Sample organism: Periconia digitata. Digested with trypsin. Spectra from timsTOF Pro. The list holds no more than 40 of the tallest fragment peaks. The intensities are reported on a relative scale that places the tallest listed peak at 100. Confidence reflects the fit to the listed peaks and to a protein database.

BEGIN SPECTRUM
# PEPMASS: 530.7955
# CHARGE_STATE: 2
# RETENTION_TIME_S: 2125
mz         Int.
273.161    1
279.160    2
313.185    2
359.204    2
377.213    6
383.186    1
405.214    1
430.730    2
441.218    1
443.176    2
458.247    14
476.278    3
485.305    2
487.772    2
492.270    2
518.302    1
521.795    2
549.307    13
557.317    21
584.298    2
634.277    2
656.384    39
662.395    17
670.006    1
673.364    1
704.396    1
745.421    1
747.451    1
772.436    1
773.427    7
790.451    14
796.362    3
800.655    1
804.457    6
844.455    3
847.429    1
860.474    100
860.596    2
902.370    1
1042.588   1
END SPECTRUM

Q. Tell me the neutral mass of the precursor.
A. First m/z − 1.00728, then × 2: 1059.576 Da.

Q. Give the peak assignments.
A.
y4^2: 279.16
b4: 405.21
y3-NH3: 441.22
y3: 458.25
parent-H2O^2: 521.80
y4: 557.32
y5: 656.38
y7: 860.47

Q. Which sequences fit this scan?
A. SIGFVVPWR (99%)